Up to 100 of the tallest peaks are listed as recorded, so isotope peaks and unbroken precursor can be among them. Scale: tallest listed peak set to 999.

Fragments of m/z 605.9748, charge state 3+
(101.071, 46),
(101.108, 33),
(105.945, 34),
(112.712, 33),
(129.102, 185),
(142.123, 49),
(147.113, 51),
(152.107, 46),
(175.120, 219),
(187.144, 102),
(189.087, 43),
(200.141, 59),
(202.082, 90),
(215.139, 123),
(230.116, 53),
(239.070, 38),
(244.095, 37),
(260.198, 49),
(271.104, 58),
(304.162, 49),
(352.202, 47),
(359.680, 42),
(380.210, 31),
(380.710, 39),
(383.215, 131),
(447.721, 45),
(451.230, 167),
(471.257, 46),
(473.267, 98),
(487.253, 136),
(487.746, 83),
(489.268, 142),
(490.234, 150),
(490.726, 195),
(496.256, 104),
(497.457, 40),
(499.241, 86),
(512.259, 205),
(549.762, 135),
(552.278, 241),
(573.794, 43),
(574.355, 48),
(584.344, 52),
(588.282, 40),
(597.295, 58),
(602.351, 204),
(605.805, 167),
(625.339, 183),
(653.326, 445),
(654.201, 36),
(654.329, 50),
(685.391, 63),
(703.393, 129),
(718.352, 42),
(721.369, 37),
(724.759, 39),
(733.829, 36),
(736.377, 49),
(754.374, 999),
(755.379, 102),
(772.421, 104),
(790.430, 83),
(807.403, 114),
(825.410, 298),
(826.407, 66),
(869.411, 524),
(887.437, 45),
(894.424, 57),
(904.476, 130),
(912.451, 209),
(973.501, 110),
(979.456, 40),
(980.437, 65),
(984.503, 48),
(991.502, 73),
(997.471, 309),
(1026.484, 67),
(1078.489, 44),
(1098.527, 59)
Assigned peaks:
175.120 → y1
304.162 → y2
451.230 → y3
552.278 → y4
653.326 → y5
754.374 → y6
825.410 → y7
912.451 → y8
1026.484 → y9
200.141 → b2
489.268 → b5
602.351 → b6
703.393 → b7
352.202 → b7²⁺
790.430 → b8
904.476 → b9
991.502 → b10
496.256 → b10²⁺
807.403 → y7-H2O
894.424 → y8-H2O
447.721 → y8-H2O²⁺
471.257 → b5-H2O
584.344 → b6-H2O
685.391 → b7-H2O
772.421 → b8-H2O
973.501 → b10-H2O
487.253 → b10-H2O²⁺
487.746 → b10-NH3²⁺
101.108 → a1
574.355 → a6
187.144 → IT-CO internal
189.087 → TS internal
202.082 → SN internal
215.139 → IT internal
654.329 → y5+i
755.379 → y6+i
826.407 → y7+i
Top hit: KATTSITSNSATTTFER - 99%
Explained intensity: 58%
Bond coverage: 13 of 16
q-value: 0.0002

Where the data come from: Sample species: Saccharomyces cerevisiae. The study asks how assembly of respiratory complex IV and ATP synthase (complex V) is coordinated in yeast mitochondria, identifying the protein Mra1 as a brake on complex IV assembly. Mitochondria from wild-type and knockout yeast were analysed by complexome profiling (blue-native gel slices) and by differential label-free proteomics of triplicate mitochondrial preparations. Proteins were cut into peptides with trypsin. Mass spectrometer used: Orbitrap Exploris 480.